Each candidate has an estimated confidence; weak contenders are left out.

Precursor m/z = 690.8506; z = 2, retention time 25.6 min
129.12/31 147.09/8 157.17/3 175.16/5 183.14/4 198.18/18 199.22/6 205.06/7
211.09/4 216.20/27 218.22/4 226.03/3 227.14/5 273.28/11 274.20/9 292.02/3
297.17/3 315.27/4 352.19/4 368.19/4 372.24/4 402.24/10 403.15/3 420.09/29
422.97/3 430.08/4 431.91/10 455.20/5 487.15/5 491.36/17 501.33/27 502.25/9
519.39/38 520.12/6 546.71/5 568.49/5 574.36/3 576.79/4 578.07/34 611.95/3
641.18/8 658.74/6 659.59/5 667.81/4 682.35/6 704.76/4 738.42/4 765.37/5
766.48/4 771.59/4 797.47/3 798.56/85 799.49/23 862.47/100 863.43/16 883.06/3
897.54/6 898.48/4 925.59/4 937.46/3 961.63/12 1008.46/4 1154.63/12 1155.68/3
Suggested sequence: FGSKVPGSAM[Oxidation]EVR
Match probability: 99%
PTMs: oxidation on M10
Molecular formula: C59H97N17O19S
Theoretical neutral mass: 1379.6867 Da
Precursor error: -0.1 ppm
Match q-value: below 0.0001
Protein match: Glucose-6-phosphate 1-dehydrogenase (zwf, I7G198)
Protein's organism: Mycolicibacterium smegmatis
Labelled peaks:
y8 862.47
b5 519.39
b4 420.09
b5-H2O 501.33
a5 491.36
y8 iso1 863.43
y9 961.63
y8^2 431.91
b4-H2O 402.24
b2 205.06
y7 765.37
y1 175.16
b3 292.02
y1-H2O 157.17

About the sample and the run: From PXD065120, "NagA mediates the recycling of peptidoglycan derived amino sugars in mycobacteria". Organism(s): Mycolicibacterium smegmatis. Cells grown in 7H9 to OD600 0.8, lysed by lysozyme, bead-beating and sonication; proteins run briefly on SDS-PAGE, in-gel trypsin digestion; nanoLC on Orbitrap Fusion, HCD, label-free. Digestion protease: trypsin. Spectrometer: Orbitrap Fusion. Fragment masses are of low resolution, good to about 0.5 m/z.